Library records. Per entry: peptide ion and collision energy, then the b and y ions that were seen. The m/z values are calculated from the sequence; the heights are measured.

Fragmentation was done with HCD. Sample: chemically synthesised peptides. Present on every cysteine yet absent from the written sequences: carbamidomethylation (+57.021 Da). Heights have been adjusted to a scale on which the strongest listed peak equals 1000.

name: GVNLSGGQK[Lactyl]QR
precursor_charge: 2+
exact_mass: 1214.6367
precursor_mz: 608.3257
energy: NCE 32
ions:
  157.097: 347  # b2
  175.119: 168  # y1
  271.140: 620  # b3
  303.178: 36  # y2
  344.690: 7  # y5²⁺
  384.224: 55  # b4
  416.717: 13  # y7²⁺
  471.256: 54  # b5
  473.259: 9  # y8²⁺
  503.294: 67  # y3
  521.270: 33  # b10²⁺
  528.278: 2  # b6
  585.299: 23  # b7
  688.374: 146  # y5
  745.395: 659  # y6
  832.427: 1000  # y7
  945.511: 182  # y8
  1041.532: 1  # b10
  1059.554: 82  # y9

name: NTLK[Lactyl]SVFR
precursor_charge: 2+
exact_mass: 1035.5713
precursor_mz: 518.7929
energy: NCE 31
ions:
  175.119: 263  # y1
  216.098: 421  # b2
  322.187: 161  # y2
  329.182: 130  # b3
  354.706: 77  # y5²⁺
  358.203: 2  # b6²⁺
  411.248: 116  # y6²⁺
  421.256: 135  # y3
  461.771: 25  # y7²⁺
  508.288: 966  # y4
  529.298: 15  # b4
  708.404: 1000  # y5
  715.398: 5  # b6
  821.488: 627  # y6
  922.536: 70  # y7

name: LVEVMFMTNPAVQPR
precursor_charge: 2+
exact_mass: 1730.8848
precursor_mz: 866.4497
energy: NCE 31
ions:
  175.119: 1000  # y1
  213.160: 904  # b2
  272.172: 736  # y2
  342.202: 785  # b3
  400.230: 296  # y3
  570.336: 100  # y5
  646.318: 133  # y11²⁺
  667.389: 478  # y6
  719.380: 188  # b6
  781.432: 213  # y7
  809.908: 51  # y14²⁺
  850.420: 306  # b7
  882.479: 469  # y8
  1013.520: 364  # y9
  1160.588: 403  # y10
  1162.563: 126  # b10
  1291.629: 462  # y11
  1390.697: 101  # y12

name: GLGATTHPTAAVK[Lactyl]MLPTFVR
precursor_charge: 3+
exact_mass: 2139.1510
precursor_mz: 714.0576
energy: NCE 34
ions:
  171.113: 80  # b2
  175.119: 219  # y1
  228.134: 72  # b3
  274.187: 30  # y2
  299.171: 39  # b4
  310.182: 103  # y5²⁺
  366.724: 11  # y6²⁺
  421.256: 57  # y3
  454.235: 14  # b10²⁺
  489.754: 14  # b11²⁺
  522.303: 88  # y4
  532.302: 14  # y8²⁺
  619.356: 1000  # y5
  638.326: 136  # b7
  639.346: 53  # b13²⁺
  703.397: 20  # y12²⁺
  732.440: 313  # y6
  836.426: 13  # b9
  863.481: 487  # y7
  907.463: 84  # b10
  978.500: 214  # b11
  985.530: 43  # y18²⁺
  1063.597: 218  # y8
  1077.569: 288  # b12
  1162.665: 41  # y9
  1233.702: 18  # y10
  1277.685: 119  # b13
  1408.725: 57  # b14
  1502.840: 98  # y13
  1521.809: 13  # b15

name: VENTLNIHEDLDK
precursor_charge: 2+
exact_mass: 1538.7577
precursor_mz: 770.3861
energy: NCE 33
ions:
  147.113: 654  # y1
  229.118: 899  # b2
  262.140: 361  # y2
  343.161: 267  # b3
  375.224: 235  # y3
  444.209: 250  # b4
  490.251: 326  # y4
  492.243: 66  # y8²⁺
  548.785: 89  # y9²⁺
  599.309: 84  # y10²⁺
  619.293: 335  # y5
  656.331: 217  # y11²⁺
  671.336: 99  # b6
  720.852: 124  # y12²⁺
  756.352: 941  # y6
  869.436: 473  # y7
  983.479: 1000  # y8
  1050.521: 206  # b9
  1096.563: 634  # y9
  1165.548: 268  # b10
  1197.611: 339  # y10
  1311.654: 570  # y11
  1393.659: 88  # b12
  1440.697: 98  # y12

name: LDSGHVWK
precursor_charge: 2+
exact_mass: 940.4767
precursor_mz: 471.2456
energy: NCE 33
ions:
  147.113: 732  # y1
  229.118: 496  # b2
  285.163: 91  # y4²⁺
  313.674: 146  # y5²⁺
  333.192: 542  # y2
  357.190: 218  # y6²⁺
  414.704: 190  # y7²⁺
  432.261: 295  # y3
  510.231: 156  # b5
  609.299: 164  # b6
  626.341: 140  # y5
  713.373: 897  # y6
  828.400: 1000  # y7

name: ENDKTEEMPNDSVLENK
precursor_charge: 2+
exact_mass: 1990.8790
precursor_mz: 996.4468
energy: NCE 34
ions:
  147.113: 540  # y1
  244.093: 262  # b2
  261.156: 539  # y2
  390.198: 182  # y3
  503.282: 384  # y4
  588.262: 319  # b5
  689.383: 220  # y6
  1015.505: 1000  # y9
  1146.546: 268  # y10
  1505.679: 254  # y13

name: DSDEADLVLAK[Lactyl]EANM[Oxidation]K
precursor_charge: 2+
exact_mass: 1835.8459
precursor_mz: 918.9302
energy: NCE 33
ions:
  147.113: 74  # y1
  203.066: 181  # b2
  294.148: 310  # y2
  318.093: 343  # b3
  408.191: 422  # y3
  447.136: 314  # b4
  479.228: 419  # y4
  496.758: 15  # y8²⁺
  518.173: 323  # b5
  608.271: 421  # y5
  633.200: 451  # b6
  746.284: 417  # b7
  808.387: 478  # y6
  845.352: 195  # b8
  861.417: 20  # y15²⁺
  879.424: 698  # y7
  958.436: 61  # b9
  992.508: 1000  # y8
  1091.577: 467  # y9
  1204.661: 127  # y10
  1229.590: 36  # b11
  1319.688: 198  # y11
  1358.632: 17  # b12
  1390.725: 99  # y12

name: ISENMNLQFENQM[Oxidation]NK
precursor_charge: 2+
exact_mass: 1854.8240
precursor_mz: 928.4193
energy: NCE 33
ions:
  147.113: 163  # y1
  201.123: 257  # b2
  261.156: 226  # y2
  408.191: 434  # y3
  444.209: 234  # b4
  536.250: 249  # y4
  575.249: 305  # b5
  650.293: 549  # y5
  689.292: 181  # b6
  779.335: 452  # y6
  926.404: 1000  # y7
  1054.462: 577  # y8
  1167.546: 379  # y9
  1281.589: 314  # y10

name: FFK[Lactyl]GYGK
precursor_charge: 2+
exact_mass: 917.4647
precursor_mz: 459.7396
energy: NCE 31
ions:
  147.113: 196  # y1
  204.134: 242  # y2
  295.144: 157  # b2
  312.671: 41  # y5²⁺
  367.198: 153  # y3
  386.205: 235  # y6²⁺
  424.219: 556  # y4
  495.260: 119  # b3
  552.282: 48  # b4
  624.335: 1000  # y5
  715.345: 3  # b5
  771.404: 547  # y6

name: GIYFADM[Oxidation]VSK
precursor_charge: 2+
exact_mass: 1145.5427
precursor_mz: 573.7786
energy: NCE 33
ions:
  147.113: 180  # y1
  171.113: 222  # b2
  234.145: 364  # y2
  298.141: 18  # y5²⁺
  333.213: 102  # y3
  334.176: 170  # b3
  407.194: 48  # y7²⁺
  480.249: 172  # y4
  481.245: 36  # b4
  488.726: 21  # y8²⁺
  595.276: 229  # y5
  666.313: 1000  # y6
  667.309: 209  # b6
  813.381: 742  # y7
  976.444: 452  # y8

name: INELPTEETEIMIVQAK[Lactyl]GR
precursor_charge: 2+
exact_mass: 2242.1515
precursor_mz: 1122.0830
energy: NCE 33
ions:
  175.119: 127  # y1
  228.134: 507  # b2
  232.140: 76  # y2
  357.177: 1000  # b3
  432.257: 70  # y3
  470.261: 66  # b4
  503.294: 125  # y4
  631.352: 195  # y5
  730.421: 218  # y6
  843.505: 210  # y7
  974.545: 267  # y8
  1008.520: 34  # y17²⁺
  1087.629: 176  # y9
  1216.672: 72  # y10
  1317.719: 165  # y11
  1446.762: 82  # y12
  1575.805: 61  # y13
  1773.905: 261  # y15

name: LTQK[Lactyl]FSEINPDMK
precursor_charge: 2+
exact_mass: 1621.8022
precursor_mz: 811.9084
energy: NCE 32
ions:
  147.113: 603  # y1
  215.139: 304  # b2
  278.153: 776  # y2
  343.198: 134  # b3
  467.221: 310  # y8²⁺
  490.233: 830  # y4
  510.274: 39  # b8²⁺
  543.314: 384  # b4
  567.295: 21  # b9²⁺
  604.276: 564  # y5
  690.382: 197  # b5
  704.842: 55  # y11²⁺
  717.360: 237  # y6
  755.366: 13  # y12²⁺
  846.403: 242  # y7
  933.435: 1000  # y8
  1019.541: 19  # b8
  1080.503: 937  # y9
  1280.619: 321  # y10

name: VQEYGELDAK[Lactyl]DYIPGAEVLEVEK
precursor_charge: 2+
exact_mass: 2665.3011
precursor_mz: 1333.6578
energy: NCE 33
ions:
  147.113: 33  # y1
  228.134: 211  # b2
  276.155: 68  # y2
  357.177: 155  # b3
  375.224: 83  # y3
  504.266: 94  # y4
  617.350: 135  # y5
  716.419: 88  # y6
  845.461: 97  # y7
  924.467: 102  # y16²⁺
  1070.573: 1000  # y10
  1183.657: 90  # y11
  1346.720: 46  # y12
  1461.747: 102  # y13